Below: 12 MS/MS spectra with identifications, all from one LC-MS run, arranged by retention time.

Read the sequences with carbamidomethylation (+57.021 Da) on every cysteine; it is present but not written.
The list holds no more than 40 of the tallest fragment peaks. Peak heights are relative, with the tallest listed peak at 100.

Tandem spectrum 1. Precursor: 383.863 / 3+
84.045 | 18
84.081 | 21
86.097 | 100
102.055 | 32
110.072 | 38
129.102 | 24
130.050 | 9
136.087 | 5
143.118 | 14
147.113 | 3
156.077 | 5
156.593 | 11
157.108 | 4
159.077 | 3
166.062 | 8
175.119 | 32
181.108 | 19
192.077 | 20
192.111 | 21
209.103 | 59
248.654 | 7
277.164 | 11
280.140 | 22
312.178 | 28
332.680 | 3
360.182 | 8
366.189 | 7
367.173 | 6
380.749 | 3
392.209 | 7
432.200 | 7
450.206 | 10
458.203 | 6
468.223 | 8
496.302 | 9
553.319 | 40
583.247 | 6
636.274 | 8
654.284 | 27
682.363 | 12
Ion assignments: 84.045 Imm-E-H2O, 86.097 Imm-L/I, 102.055 Imm-E, 110.072 Imm-H, 156.593 y(2)++, 157.108 y(1)-H2O, 159.077 internal AS, 175.119 y(1), 181.108 a(2), 192.111 y(3)++, 209.103 b(2), 248.654 y(4)++, 277.164 y(5)++, 280.140 b(3), 312.178 y(2), 332.680 y(6)-H2O++, 360.182 y(10)+++, 366.189 y(3)-NH3, 367.173 b(4), 392.209 y(7)++, 450.206 b(5)-H2O, 468.223 b(5), 496.302 y(4), 553.319 y(5), 636.274 b(7)-H2O, 654.284 b(7), 682.363 y(6)
Best match: AHASTEGIAHR
Assignment confidence: high, 99%
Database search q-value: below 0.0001
Protein: Phosphoglycerate kinase (pgk, A0A3G8M6X9)

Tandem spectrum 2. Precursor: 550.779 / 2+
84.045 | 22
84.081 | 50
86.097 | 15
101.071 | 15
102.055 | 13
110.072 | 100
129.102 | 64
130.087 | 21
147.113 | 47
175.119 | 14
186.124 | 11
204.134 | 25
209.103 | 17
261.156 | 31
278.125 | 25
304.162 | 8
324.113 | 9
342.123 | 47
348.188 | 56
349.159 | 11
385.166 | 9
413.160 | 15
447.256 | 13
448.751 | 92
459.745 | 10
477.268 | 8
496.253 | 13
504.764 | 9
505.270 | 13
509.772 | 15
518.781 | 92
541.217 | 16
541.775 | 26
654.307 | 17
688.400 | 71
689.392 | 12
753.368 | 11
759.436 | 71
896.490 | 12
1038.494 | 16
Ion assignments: 84.081 Imm-K-NH3, 86.097 Imm-L/I, 110.072 Imm-H, 129.102 y(1)-H2O, 130.087 y(1)-NH3, 147.113 y(1), 186.124 y(2)-H2O, 204.134 y(2), 209.103 internal HA, 261.156 y(3), 278.125 b(3)-CH4SO, 324.113 b(3)-H2O, 342.123 b(3), 348.188 y(4), 349.159 b(4)-CH4SO, 385.166 a(4), 413.160 b(4), 447.256 y(5), 448.751 y(10)++, 518.781 p-CH4SO++, 541.217 b(6), 541.775 p-H2O++, 654.307 b(7), 688.400 y(8), 753.368 b(8), 759.436 y(9), 896.490 y(10)
Best match: M[Oxidation]GHAGAIVSGGK
Assignment confidence: high, 99%
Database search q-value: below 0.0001
Protein: Succinate--CoA ligase [ADP-forming] subunit alpha (sucD, A0ABX6EH65)

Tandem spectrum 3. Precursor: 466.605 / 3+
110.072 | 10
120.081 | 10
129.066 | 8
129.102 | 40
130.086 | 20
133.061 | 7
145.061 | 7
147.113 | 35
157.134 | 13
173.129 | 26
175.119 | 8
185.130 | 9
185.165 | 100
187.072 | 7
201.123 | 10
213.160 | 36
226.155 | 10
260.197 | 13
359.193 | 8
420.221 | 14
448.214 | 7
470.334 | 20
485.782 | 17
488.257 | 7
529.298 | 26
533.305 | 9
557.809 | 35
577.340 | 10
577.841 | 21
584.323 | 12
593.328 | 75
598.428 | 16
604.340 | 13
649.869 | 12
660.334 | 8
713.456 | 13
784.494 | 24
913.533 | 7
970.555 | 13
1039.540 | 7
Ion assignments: 129.066 internal AG, 129.102 y(1)-H2O, 130.086 y(1)-NH3, 145.061 internal GS, 147.113 y(1), 157.134 internal LA-CO, 185.130 internal LA, 185.165 a(2), 187.072 internal GE, 213.160 b(2), 226.155 internal KP, 260.197 y(2), 470.334 y(4), 485.782 y(9)++, 529.298 y(10)++, 557.809 y(11)++, 584.323 y(12)-H2O++, 593.328 y(12)++, 598.428 y(5), 649.869 y(13)++, 713.456 y(6), 784.494 y(7), 913.533 y(8), 970.555 y(9)
Best match: VLAGSGEADKPLLK
Assignment confidence: high, 99%
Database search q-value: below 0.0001

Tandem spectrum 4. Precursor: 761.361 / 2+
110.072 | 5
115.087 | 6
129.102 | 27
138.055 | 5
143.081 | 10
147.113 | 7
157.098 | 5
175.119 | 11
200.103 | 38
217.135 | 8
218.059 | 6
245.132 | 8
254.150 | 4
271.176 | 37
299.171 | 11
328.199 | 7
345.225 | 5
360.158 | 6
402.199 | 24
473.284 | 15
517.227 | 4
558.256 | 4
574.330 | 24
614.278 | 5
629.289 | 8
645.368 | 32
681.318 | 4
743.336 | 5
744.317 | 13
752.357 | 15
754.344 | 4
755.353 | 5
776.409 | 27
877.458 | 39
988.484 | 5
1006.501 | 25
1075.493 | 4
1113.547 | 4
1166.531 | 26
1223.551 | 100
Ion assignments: 115.087 a(2), 129.102 internal GV-CO, 143.081 b(2), 157.098 internal GV, 175.119 y(1), 200.103 b(3), 218.059 internal GC, 271.176 a(4), 299.171 b(4), 328.199 y(3)-NH3, 345.225 y(3), 473.284 y(5), 574.330 y(6), 645.368 y(7), 681.318 y(14)-H2O++, 752.357 p-H2O++, 776.409 y(8), 877.458 y(9), 988.484 y(10)-H2O, 1006.501 y(10), 1166.531 y(11), 1223.551 y(12)
Best match: AAGVGCETMATGAAVR
Assignment confidence: high, 99%
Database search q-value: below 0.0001
Protein: Mth938-like domain-containing protein (EHO51_05720, A0A3G8M3I5)

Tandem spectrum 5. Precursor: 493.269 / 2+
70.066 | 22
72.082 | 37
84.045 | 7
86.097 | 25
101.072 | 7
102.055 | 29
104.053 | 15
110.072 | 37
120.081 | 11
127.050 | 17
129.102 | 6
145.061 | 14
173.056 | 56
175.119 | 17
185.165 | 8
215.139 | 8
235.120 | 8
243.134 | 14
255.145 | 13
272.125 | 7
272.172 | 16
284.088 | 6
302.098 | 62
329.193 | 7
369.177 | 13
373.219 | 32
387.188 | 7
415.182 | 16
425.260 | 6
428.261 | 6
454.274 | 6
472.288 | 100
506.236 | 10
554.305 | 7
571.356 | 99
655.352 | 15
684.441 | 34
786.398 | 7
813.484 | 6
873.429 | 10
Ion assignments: 70.066 Imm-P, 72.082 Imm-V, 84.045 Imm-E-H2O, 86.097 Imm-L/I, 102.055 Imm-E, 145.061 a(2), 173.056 b(2), 175.119 y(1), 215.139 internal EL-CO, 243.134 internal EL, 255.145 y(2)-NH3, 272.172 y(2), 284.088 b(3)-H2O, 302.098 b(3), 373.219 y(3), 387.188 a(4), 415.182 b(4), 454.274 y(4)-H2O, 472.288 y(4), 571.356 y(5), 684.441 y(6), 813.484 y(7)
Best match: GDELVVTPR
Assignment confidence: high, 99%
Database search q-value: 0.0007
Protein: Tol-Pal system protein TolB (tolB, A0ABX6EGM7)

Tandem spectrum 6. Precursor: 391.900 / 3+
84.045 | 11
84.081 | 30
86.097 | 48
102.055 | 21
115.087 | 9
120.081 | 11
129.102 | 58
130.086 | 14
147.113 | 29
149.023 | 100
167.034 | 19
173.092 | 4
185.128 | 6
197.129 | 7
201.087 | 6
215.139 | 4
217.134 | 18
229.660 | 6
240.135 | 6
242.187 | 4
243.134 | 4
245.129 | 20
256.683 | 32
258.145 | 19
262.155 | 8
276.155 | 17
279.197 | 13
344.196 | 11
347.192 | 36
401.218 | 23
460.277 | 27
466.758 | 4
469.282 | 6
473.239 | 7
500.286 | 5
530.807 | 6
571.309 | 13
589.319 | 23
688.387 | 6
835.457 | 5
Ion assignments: 84.045 Imm-E-H2O, 84.081 Imm-K-NH3, 86.097 Imm-L/I, 102.055 Imm-E, 120.081 Imm-F, 129.102 y(1)-H2O, 130.086 y(1)-NH3, 147.113 y(1), 242.187 b(2), 258.145 y(2)-H2O, 276.155 y(2), 344.196 internal PFV, 347.192 y(3), 460.277 y(4), 466.758 y(8)++, 469.282 b(4)-NH3, 473.239 internal PFVE, 530.807 y(9)++, 571.309 y(5)-H2O, 589.319 y(5), 688.387 y(6), 835.457 y(7)
Best match: LKPFVELAEK
Assignment confidence: high, 99%
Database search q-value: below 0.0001

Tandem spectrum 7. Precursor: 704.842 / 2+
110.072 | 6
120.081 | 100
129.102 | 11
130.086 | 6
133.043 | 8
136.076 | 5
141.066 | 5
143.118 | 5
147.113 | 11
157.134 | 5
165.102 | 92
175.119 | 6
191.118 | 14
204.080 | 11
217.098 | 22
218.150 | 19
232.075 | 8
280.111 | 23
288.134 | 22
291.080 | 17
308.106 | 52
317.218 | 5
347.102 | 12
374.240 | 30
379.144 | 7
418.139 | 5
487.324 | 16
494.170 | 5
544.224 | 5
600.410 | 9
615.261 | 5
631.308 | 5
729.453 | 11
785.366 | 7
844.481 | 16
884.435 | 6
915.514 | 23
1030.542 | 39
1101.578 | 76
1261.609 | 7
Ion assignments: 120.081 Imm-F, 129.102 y(1)-H2O, 130.086 y(1)-NH3, 133.043 Imm-C(cam), 147.113 y(1), 204.080 internal CA-CO, 218.150 y(2), 232.075 internal CA, 280.111 a(2), 308.106 b(2), 317.218 y(3), 347.102 internal CAD, 374.240 y(4), 379.144 b(3), 418.139 internal CADA, 487.324 y(5), 494.170 b(4), 600.410 y(6), 631.308 y(12)++, 729.453 y(7), 844.481 y(8), 915.514 y(9), 1030.542 y(10), 1101.578 y(11), 1261.609 y(12)
Best match: FCADADELLGVAK
Assignment confidence: high, 99%
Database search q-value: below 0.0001

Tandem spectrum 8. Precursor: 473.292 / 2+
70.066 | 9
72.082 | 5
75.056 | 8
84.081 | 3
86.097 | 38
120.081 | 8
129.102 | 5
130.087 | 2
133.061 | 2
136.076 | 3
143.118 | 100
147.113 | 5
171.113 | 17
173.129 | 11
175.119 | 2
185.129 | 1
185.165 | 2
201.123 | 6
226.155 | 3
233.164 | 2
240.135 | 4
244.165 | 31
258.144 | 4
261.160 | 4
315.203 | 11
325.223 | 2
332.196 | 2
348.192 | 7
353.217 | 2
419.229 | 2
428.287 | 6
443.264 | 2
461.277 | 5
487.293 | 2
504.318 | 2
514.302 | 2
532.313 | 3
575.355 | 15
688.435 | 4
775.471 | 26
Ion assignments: 70.066 Imm-P, 84.081 Imm-K-NH3, 86.097 Imm-L/I, 120.081 Imm-F, 129.102 y(1)-H2O, 130.087 y(1)-NH3, 143.118 a(2), 147.113 y(1), 171.113 b(2), 173.129 internal IS-CO, 185.129 internal LA, 201.123 internal IS, 226.155 y(2)-H2O, 233.164 internal LF-CO, 240.135 b(3)-H2O, 244.165 y(2), 258.144 b(3), 261.160 internal LF, 315.203 y(3), 332.196 internal FLA, 348.192 internal SLF, 353.217 b(4)-H2O, 428.287 y(4), 461.277 internal ISLF, 575.355 y(5), 688.435 y(6), 775.471 y(7)
Best match: GISLFLAPK
Assignment confidence: high, 99%
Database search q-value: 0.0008

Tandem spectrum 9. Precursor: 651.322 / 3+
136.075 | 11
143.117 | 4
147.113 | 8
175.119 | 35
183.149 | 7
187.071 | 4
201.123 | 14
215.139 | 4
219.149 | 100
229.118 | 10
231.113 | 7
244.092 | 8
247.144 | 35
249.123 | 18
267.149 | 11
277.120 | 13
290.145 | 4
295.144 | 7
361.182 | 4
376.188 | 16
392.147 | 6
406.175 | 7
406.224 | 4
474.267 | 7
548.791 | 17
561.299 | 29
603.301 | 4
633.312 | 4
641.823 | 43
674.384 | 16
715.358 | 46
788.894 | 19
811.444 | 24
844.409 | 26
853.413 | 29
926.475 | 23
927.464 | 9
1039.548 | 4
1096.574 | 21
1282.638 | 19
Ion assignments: 175.119 y(1), 187.071 internal GE, 201.123 internal LS, 219.149 a(2), 229.118 internal VE, 244.092 internal GEG, 247.144 b(2), 249.123 internal EF-CO, 267.149 internal FF-CO, 277.120 internal EF, 290.145 y(2), 295.144 internal FF, 361.182 y(3), 376.188 b(3), 406.224 y(7)++, 474.267 y(4), 548.791 y(10)++, 561.299 y(5), 633.312 y(12)-NH3++, 641.823 y(12)++, 674.384 y(6), 715.358 y(13)++, 788.894 y(14)++, 811.444 y(7), 844.409 y(15)-H2O++, 853.413 y(15)++, 926.475 y(8), 1039.548 y(9), 1096.574 y(10), 1282.638 y(12)
Best match: FVEFFGEGLDHLSLADR
Assignment confidence: high, 99%
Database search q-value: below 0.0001
Protein: Aconitate hydratase (acnA, A0ABX6EJ83)

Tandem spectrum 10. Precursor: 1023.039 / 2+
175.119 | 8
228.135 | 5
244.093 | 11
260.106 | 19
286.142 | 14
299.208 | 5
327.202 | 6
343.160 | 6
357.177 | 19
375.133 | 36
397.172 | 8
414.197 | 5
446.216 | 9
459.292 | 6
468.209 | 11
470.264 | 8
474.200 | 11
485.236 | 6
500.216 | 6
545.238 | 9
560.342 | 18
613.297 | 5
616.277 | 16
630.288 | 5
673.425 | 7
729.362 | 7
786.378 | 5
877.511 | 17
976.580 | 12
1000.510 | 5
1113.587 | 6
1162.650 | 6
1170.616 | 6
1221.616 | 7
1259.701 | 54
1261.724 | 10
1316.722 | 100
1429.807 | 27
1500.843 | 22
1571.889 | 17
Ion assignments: 244.093 internal QD, 260.106 b(2), 286.142 internal DVA, 343.160 internal QDV, 357.177 internal DVAA, 375.133 b(3), 414.197 internal QDVA, 459.292 y(4), 474.200 b(4), 545.238 b(5), 560.342 y(5), 616.277 b(6), 673.425 y(6), 729.362 b(7), 786.378 b(8), 877.511 y(8), 976.580 y(9), 1162.650 y(11), 1259.701 y(12), 1316.722 y(13), 1429.807 y(14), 1500.843 y(15), 1571.889 y(16)
Best match: MQDVAALGPGEVGFITAQIK
Assignment confidence: high, 99%
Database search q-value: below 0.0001
Protein: Elongation factor 4 (lepA, A0ABX6EJT7)

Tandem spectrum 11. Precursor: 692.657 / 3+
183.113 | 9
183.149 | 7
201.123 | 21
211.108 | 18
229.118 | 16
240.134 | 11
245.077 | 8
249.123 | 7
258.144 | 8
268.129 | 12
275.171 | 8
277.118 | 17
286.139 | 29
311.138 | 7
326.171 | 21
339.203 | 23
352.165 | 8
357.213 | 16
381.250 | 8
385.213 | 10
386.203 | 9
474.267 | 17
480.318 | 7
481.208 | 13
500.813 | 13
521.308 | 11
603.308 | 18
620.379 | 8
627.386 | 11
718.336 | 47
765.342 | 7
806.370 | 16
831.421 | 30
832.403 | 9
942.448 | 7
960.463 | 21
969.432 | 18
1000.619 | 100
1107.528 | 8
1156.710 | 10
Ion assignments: 258.144 y(2)-NH3, 275.171 y(2), 326.171 internal PLD, 352.165 b(3), 386.203 y(3)-NH3, 474.267 y(4), 481.208 b(4), 603.308 y(5), 718.336 y(6), 765.342 internal PLDYFE, 806.370 b(7), 831.421 y(7), 942.448 y(8)-H2O, 960.463 y(8), 969.432 b(8), 1107.528 y(9)
Best match: FGFEPLDYFELDEAQQK
Assignment confidence: high, 99%
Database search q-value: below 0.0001
Protein: LemA family protein (EHO51_13985, A0A3G8M7K7)

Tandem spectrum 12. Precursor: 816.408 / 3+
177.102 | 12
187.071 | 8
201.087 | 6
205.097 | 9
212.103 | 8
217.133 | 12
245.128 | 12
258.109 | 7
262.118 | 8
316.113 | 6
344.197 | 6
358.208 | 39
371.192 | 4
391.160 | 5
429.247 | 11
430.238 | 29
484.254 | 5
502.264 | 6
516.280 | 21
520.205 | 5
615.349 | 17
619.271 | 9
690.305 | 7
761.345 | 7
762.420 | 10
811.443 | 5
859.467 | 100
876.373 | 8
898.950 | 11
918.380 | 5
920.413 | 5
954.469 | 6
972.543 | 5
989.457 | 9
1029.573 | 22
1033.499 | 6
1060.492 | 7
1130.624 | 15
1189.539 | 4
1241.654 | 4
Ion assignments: 177.102 a(2), 187.071 internal GE, 201.087 internal AE, 205.097 b(2), 212.103 internal PN, 217.133 internal PF-CO, 245.128 internal PF, 258.109 internal EQ, 262.118 b(3), 316.113 internal GEE, 344.197 internal PFV, 358.208 y(3), 371.192 internal EVAA, 391.160 b(4), 429.247 y(4), 430.238 y(8)++, 502.264 internal PFVSA, 516.280 y(5), 520.205 b(5), 615.349 y(6), 619.271 b(6), 690.305 b(7), 761.345 b(8), 762.420 y(7), 859.467 y(8), 876.373 b(9), 972.543 y(9), 989.457 b(10), 1029.573 y(10), 1060.492 b(11), 1130.624 y(11), 1189.539 b(12), 1241.654 y(12)-NH3
Best match: GFGEEVAADIAEQTGLPFVSAPNK
Assignment confidence: high, 99%
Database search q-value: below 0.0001
Protein: Fumarate hydratase class II (fumC, A0ABX6ELF4)

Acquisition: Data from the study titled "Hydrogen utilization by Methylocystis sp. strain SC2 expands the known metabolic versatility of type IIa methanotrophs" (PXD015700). Sample organism: Methylocystis hydrogenophila. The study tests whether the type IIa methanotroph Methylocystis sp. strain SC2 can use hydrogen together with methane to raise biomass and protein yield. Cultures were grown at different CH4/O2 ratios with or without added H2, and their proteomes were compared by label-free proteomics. Sample details: strain: SC2; material: cells. The digestion used trypsin. Instrument | Q Exactive.